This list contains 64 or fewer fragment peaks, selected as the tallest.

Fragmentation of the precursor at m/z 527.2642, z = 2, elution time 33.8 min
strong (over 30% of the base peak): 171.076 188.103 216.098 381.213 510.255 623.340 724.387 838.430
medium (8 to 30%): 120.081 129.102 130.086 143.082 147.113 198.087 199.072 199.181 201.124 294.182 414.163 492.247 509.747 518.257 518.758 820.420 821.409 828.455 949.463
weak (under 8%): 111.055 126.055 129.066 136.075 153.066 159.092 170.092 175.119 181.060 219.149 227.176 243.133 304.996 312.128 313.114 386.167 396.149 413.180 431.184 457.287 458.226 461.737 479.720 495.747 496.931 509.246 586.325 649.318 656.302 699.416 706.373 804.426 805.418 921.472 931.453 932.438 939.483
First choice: NTNTLESFK - 99%
Backbone bonds with an ion: 8 of 8 | Neutral mass: 1052.514 Da | Residues the ladder does not order: none
Fragment assignments: y1 147.11, y2 294.18, y3 381.21, y4 510.26, y5 623.34, y6 724.39, y7 838.43, y8 939.48, b2 216.10, b4 431.18, y1-18 129.10, y1-17 130.09, y4-18 492.25, y6-18 706.37, y7-18 820.42, y7-17 821.41, y8-18 921.47, b2-18 198.09, b2-17 199.07, b3-18 312.13, b3-17 313.11, b4-18 413.18, b4-17 414.16, a2 188.10, precursor-18(2+) 518.26, int LE 243.13, int NTLE 458.23, immonium F 120.08, precursor-18(2+)+i 518.76

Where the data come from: The sample analysed here came from Homo sapiens. How were the ions fragmented? By HCD.